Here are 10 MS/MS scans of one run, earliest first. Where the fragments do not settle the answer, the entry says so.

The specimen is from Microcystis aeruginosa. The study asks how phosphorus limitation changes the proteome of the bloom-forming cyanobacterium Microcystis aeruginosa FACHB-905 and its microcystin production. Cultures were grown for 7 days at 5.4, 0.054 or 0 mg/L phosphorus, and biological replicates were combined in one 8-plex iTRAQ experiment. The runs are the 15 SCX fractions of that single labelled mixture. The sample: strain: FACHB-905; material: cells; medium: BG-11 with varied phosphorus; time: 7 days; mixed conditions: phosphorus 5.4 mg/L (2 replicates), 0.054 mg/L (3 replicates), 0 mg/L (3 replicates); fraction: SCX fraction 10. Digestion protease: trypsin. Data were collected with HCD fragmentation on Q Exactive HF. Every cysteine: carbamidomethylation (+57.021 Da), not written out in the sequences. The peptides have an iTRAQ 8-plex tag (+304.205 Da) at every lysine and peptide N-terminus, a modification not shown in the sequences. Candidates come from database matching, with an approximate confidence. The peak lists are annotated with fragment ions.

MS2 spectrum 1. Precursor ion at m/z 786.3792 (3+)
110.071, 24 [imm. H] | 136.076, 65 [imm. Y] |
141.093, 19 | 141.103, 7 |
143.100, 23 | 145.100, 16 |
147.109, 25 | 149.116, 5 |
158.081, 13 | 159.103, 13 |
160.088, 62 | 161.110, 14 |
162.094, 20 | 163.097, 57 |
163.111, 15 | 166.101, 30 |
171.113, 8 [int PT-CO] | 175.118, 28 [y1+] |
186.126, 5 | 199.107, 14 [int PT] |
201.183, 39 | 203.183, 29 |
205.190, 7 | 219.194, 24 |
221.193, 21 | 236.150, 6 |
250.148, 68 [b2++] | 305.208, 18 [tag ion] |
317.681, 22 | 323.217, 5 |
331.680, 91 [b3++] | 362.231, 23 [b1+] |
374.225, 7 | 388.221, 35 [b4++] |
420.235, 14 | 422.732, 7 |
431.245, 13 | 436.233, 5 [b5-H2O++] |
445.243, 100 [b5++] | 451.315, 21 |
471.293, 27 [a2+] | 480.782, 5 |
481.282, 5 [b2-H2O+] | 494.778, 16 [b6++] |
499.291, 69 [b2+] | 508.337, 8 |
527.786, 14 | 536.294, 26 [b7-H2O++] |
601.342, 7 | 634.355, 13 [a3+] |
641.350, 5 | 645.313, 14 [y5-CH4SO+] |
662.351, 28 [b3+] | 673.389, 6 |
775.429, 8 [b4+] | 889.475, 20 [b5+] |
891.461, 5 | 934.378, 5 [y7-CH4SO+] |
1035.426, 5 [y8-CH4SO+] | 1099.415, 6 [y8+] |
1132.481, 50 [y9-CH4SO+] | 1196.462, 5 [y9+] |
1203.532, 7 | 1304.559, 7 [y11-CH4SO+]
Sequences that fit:
1. GHYLNVTAPTCEQM(ox)MQR via the M+1 peak | 0.60
2. GHYLNVTAPTCEQMM(ox)QR via the M+1 peak | 0.40

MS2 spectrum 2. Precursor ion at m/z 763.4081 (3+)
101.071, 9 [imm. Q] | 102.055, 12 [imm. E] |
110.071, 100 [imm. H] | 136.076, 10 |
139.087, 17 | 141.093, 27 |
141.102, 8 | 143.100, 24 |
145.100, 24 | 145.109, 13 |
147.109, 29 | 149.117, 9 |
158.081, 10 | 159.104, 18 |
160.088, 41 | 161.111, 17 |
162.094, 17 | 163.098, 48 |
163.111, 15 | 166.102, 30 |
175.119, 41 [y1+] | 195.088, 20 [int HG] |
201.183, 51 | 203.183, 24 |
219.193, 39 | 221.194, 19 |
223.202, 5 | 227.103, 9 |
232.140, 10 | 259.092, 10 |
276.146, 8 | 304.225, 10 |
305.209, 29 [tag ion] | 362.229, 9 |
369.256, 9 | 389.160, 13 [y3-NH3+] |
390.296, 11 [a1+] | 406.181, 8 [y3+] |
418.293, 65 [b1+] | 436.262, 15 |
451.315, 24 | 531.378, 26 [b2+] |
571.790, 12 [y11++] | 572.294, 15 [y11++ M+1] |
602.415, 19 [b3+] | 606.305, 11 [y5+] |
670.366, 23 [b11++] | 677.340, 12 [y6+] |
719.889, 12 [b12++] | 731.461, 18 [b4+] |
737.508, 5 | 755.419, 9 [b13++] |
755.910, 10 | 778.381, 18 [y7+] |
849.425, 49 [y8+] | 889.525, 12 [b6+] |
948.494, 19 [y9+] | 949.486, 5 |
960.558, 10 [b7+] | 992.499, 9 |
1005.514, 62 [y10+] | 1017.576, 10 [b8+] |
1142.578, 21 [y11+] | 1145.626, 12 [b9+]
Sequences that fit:
1. IIAETGAGQHGVATATVCAR via the M+1 peak | 0.99

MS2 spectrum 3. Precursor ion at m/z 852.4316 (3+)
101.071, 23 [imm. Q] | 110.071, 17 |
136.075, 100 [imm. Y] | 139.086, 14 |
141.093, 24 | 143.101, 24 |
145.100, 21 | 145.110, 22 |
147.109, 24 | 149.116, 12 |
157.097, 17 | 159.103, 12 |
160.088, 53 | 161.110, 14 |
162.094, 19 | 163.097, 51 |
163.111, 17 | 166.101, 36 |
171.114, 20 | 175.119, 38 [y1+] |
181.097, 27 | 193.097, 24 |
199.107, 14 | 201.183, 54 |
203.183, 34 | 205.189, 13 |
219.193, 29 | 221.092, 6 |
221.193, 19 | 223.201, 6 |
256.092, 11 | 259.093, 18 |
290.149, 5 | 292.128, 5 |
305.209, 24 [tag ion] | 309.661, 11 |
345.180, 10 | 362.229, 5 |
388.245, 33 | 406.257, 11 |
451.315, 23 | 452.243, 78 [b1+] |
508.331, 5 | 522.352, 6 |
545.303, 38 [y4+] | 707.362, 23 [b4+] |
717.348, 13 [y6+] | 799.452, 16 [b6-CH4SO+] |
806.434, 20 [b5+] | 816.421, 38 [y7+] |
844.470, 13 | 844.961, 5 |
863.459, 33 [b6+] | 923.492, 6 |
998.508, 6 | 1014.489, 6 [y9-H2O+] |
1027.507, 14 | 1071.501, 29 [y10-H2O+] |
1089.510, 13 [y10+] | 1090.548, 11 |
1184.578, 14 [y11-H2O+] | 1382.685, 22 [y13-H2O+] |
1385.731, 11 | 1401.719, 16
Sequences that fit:
1. M(ox)PSAVGYQPTLGTDVGDLQER via the M+1 peak | 0.90

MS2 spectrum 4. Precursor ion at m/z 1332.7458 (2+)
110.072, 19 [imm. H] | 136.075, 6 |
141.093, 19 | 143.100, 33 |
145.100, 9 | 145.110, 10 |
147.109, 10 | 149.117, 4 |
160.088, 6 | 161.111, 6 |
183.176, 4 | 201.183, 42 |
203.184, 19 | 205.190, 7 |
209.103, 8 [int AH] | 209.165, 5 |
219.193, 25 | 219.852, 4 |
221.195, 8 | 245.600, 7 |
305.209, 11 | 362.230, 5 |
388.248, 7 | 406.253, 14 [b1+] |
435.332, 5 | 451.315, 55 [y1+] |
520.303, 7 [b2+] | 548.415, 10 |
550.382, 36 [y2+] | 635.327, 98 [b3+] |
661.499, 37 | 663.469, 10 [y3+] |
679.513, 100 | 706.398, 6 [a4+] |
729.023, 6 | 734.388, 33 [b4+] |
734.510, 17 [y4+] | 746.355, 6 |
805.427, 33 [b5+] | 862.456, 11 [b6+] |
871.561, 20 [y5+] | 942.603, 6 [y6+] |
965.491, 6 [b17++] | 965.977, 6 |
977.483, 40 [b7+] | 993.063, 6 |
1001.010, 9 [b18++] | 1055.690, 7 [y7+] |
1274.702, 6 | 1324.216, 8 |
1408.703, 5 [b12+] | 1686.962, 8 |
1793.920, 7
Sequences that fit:
1. TNDVAGDGTTTATVLAHAIVK via the M+1 peak | 0.99

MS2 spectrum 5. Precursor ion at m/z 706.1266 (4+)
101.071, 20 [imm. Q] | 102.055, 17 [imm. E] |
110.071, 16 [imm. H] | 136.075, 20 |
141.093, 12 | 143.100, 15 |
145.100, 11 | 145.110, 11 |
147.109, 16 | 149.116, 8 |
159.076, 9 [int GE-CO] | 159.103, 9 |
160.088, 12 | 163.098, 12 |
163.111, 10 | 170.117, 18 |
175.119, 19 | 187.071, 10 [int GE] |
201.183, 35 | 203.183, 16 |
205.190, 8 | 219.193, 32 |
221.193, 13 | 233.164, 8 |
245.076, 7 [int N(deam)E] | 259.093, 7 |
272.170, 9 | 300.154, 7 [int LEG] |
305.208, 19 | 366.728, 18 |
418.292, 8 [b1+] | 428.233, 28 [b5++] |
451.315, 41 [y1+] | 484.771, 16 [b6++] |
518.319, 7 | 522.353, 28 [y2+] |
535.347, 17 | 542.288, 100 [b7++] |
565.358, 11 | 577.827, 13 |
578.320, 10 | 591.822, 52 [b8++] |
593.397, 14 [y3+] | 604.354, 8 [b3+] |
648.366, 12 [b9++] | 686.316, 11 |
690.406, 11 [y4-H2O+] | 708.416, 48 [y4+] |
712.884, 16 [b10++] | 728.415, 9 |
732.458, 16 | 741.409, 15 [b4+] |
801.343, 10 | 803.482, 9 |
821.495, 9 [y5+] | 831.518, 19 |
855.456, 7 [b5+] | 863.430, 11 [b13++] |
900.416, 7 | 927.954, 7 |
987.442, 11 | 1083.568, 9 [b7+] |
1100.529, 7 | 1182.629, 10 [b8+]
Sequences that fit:
1. LGEHNIDVLEGN(deam)EQFIN(deam)AAK | 0.75
2. LGEHNIDVLEGNEQFIN(deam)AAK via the M+1 peak | 0.15
3. LGEHNIDVLEGNEQ(deam)FIN(deam)AAK | 0.05

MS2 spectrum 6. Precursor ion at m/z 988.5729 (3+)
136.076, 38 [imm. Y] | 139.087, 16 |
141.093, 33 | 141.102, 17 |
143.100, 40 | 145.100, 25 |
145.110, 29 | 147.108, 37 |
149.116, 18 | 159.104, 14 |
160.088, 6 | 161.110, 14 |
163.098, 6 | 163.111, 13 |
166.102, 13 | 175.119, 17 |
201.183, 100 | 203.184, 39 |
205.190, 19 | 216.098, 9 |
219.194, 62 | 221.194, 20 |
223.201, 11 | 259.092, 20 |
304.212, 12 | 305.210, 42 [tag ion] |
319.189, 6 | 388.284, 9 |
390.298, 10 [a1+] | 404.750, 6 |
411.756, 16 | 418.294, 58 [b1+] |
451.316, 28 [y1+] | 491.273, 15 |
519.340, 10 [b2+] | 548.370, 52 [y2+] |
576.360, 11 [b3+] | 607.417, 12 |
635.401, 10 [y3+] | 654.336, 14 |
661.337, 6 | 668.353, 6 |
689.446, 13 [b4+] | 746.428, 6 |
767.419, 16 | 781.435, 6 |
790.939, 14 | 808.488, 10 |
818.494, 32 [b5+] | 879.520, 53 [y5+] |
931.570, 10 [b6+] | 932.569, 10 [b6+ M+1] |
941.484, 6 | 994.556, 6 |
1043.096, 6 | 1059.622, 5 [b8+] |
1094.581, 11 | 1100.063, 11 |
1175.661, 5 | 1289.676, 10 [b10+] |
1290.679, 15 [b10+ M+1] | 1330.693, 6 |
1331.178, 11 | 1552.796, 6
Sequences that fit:
1. ITGLELGADDYVVKPFSPK via the M+2 peak | 0.99

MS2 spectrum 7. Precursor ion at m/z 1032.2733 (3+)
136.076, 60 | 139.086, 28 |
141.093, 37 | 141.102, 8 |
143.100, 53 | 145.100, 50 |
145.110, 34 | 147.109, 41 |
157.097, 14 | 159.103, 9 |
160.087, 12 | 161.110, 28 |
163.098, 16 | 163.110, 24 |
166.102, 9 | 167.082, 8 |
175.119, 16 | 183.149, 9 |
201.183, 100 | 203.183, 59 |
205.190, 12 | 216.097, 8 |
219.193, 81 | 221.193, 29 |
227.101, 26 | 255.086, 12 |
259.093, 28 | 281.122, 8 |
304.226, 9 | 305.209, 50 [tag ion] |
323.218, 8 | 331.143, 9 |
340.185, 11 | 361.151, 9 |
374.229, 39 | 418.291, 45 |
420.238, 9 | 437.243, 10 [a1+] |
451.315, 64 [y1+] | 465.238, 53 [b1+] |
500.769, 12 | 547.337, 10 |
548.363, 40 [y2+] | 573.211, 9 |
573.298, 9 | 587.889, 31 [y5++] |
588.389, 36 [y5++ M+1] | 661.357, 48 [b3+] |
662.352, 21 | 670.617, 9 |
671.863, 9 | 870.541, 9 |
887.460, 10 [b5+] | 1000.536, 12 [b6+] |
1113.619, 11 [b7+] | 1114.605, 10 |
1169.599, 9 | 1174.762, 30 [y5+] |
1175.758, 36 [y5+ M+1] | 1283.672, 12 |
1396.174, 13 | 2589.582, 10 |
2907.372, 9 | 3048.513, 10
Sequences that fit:
1. CPVPELLGGPSVFIFPPKPK via the M+3 peak | 0.90

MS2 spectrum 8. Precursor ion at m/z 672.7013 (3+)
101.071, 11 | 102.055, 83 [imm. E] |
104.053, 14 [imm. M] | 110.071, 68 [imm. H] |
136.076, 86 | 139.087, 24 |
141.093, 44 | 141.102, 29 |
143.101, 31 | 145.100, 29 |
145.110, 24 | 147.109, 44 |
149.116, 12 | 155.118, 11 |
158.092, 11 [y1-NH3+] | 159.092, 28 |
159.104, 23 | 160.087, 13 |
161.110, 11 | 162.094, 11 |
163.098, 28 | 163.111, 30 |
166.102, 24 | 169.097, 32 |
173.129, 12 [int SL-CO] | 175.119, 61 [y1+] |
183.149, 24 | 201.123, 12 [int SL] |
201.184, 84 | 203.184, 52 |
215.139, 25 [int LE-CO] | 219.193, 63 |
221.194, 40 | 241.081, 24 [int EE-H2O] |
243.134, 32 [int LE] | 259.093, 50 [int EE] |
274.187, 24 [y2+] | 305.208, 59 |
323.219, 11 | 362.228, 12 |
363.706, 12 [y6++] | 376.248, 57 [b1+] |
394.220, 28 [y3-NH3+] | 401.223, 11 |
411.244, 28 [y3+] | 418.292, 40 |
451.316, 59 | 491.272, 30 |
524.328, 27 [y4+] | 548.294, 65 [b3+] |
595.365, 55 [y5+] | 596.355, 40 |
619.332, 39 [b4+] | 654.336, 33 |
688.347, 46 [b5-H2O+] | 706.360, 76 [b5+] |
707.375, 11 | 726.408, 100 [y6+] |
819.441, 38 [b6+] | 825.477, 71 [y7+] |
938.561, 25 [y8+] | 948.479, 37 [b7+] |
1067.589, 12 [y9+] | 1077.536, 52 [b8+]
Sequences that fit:
1. AGN(deam)ASLEELVMALHVR via the M+1 peak | 0.90

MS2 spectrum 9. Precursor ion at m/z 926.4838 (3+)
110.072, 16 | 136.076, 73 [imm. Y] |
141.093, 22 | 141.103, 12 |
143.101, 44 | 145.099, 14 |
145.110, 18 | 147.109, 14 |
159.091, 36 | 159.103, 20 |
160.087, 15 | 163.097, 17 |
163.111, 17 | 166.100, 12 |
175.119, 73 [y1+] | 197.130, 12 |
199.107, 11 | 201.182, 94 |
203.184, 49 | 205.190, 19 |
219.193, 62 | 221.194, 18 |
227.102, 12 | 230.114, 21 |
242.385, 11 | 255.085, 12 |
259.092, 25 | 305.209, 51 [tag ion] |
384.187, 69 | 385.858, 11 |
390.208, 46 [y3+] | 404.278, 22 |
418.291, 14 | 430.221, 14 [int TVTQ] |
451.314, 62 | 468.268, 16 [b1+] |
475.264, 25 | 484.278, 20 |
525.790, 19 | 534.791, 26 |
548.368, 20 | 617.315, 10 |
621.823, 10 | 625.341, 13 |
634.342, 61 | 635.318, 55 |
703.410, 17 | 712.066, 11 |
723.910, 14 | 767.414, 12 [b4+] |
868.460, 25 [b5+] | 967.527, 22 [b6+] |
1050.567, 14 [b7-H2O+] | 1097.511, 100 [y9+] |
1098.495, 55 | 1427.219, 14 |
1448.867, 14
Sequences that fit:
1. YLGETVTQAVITVPAYFNDSQR via the M+1 peak | 0.75
2. YLGETVTQAVITVPAYFN(deam)DSQR | 0.05

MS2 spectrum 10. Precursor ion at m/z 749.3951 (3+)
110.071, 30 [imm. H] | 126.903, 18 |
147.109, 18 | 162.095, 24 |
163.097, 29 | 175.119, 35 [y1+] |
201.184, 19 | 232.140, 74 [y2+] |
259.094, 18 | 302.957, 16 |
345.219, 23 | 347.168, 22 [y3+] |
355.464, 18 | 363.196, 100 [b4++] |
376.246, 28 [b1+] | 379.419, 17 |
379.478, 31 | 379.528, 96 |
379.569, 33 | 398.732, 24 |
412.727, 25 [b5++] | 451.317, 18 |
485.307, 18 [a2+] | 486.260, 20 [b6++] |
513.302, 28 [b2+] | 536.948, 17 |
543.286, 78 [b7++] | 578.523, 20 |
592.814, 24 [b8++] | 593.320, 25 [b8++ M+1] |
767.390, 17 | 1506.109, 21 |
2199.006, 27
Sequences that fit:
1. AHPDVFNVMLQILDDGR via the M+2 peak | 0.95